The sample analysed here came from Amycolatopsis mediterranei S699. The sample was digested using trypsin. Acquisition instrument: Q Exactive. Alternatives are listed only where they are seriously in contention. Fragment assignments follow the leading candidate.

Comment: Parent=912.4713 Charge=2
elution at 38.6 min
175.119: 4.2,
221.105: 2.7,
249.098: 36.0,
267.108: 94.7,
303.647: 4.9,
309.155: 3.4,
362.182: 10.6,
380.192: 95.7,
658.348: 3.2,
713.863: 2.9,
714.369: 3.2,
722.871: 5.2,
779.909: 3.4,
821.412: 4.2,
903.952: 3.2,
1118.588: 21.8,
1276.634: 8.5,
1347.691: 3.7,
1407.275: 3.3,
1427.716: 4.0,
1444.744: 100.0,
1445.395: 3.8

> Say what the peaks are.
175.119	y1
249.098	b2-H2O
267.108	b2
362.182	b3-H2O
380.192	b3
658.348	y6
713.863	y14-H2O++
714.369	y14-NH3++
722.871	y14++
821.412	y7
903.952	precursor-NH3++
1118.588	y10
1276.634	y12
1347.691	y13
1427.716	y14-NH3
1444.744	y14

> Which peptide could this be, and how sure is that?
1. EHIPAGTPTVYTGPLDR 0.99

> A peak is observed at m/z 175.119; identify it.
That's y1 at m/z 175.119, in other words the last residue (R), charge 1+.